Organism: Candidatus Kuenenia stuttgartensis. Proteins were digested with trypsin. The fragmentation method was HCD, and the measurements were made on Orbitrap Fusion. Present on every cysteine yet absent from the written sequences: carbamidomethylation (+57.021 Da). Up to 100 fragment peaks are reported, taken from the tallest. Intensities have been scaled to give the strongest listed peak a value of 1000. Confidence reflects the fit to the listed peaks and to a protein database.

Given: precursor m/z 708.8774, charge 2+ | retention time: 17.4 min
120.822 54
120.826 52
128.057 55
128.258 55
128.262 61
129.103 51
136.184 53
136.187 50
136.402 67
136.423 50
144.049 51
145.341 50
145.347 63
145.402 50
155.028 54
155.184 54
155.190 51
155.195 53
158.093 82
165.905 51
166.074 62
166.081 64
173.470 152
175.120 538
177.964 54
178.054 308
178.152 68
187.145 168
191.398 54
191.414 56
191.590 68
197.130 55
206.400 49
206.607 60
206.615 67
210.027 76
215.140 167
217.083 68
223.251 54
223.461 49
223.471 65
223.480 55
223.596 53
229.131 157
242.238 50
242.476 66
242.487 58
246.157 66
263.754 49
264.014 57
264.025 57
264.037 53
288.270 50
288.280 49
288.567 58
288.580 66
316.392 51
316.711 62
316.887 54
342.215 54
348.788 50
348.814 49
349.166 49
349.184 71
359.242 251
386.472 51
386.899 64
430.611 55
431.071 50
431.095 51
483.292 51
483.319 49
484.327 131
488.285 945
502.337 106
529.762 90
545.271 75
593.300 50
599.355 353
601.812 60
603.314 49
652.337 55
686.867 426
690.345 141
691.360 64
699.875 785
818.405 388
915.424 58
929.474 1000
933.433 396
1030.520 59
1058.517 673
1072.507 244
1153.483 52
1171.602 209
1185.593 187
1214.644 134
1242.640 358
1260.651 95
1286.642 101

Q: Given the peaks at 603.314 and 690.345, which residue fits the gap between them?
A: The gap equals 87.031 and corresponds to serine (S), which has a residue mass of 87.032.

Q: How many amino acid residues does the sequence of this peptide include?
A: 12 residues in total.

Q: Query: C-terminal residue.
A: Arginine, symbol R.

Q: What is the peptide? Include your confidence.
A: ITIRDQSDEIAR
Confidence in the match: 99%
Close rivals: none found

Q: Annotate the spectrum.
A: y1 175.120, y2 246.157, y3 359.242, y4 488.285, y5 603.314, y6 690.345, y7 818.405, y8 933.433, y9 2+ 545.271, y10 2+ 601.812, y11 2+ 652.337, b2 215.140, b4 484.327, b5 599.355, b8 929.474, b9 1058.517, b9 2+ 529.762, b10 1171.602, b11 1242.640, y1-NH3 158.093, y2-NH3 229.131, y3-NH3 342.215, y8-H2O 915.424, y9-NH3 1072.507, y10-NH3 1185.593, y10-NH3 2+ 593.300, y11-NH3 1286.642, b2-H2O 197.130, a2 187.145, a9 1030.520, a11 1214.644, precursor-H2O 2+ 699.875

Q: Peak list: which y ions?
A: y1, y2, y3, y4, y5, y6, y7, y8, y9, y10 and y11.

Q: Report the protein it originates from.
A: Flagellar motor rotation protein MotB (MotB, Q1PZJ0, Kuenenia stuttgartiensis), residues 37 to 48.

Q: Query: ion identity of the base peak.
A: That peak, m/z 929.474, is b8: the first 8 residues (ITIRDQSD), charge 1+.